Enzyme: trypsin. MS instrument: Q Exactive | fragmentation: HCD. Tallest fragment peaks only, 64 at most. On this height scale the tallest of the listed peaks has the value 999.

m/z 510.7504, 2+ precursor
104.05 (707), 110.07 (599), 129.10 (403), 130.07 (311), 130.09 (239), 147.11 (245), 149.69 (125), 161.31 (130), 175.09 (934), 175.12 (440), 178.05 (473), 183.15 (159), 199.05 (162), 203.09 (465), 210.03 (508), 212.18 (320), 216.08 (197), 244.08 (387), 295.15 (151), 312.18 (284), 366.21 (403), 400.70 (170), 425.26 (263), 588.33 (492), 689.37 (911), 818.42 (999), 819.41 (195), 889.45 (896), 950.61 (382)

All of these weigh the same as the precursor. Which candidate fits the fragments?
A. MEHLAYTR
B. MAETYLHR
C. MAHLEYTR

Choice B, MAETYLHR. How many b and y ions does each candidate match? 3 for A, 8 for B and 4 for C.

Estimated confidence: secure
Peak assignments:
| m/z | ion |
|---|---|
| 104.05 | M immonium |
| 110.07 | H immonium |
| 175.09 | a2 |
| 175.12 | y1 |
| 203.09 | b2 |
| 295.15 | y2-NH3 |
| 312.18 | y2 |
| 400.70 | y6-H2O^2+ |
| 425.26 | y3 |
| 588.33 | y4 |
| 689.37 | y5 |
| 818.42 | y6 |
| 889.45 | y7 |